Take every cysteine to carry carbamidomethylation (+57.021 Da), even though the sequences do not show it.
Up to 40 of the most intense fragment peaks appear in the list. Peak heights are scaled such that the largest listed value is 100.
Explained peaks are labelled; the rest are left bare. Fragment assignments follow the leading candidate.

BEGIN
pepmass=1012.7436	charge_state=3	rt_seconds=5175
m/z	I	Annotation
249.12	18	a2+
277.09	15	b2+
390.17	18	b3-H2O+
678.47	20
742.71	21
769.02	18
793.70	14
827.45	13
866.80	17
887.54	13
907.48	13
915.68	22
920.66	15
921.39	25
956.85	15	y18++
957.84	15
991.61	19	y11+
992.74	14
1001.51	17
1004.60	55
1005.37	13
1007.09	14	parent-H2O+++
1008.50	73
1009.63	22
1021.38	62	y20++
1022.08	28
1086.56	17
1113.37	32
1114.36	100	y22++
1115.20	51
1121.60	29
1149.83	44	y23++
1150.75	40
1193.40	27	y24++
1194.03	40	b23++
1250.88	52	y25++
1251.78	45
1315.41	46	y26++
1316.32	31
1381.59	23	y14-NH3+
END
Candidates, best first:
  EFMEDSAGEGATEFHDYEGGGIGEGEGMK, strong, 90%
PTMs: none; Share of listed intensity explained: 42%; Protein: Midasin (MDN1, Q9NU22); Position in protein: 4659-4687; Measured neutral mass: 3035.209 Da; Order not shown by the fragments: E1-F2, G8-E9, G10-A11, T12-E18, G19-G23, E24-K29

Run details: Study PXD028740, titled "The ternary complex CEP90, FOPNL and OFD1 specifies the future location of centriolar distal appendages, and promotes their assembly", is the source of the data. This one is from Homo sapiens. Recorded for this sample: strain: HEK293 Flp-In T-REx; material: centrosome-nucleus complexes; extract: streptavidin pull-down (BioID). The sample was digested using trypsin. MS/MS on Orbitrap Fusion, fragmentation by CID. MS2 resolution: low (0.5 m/z tolerance).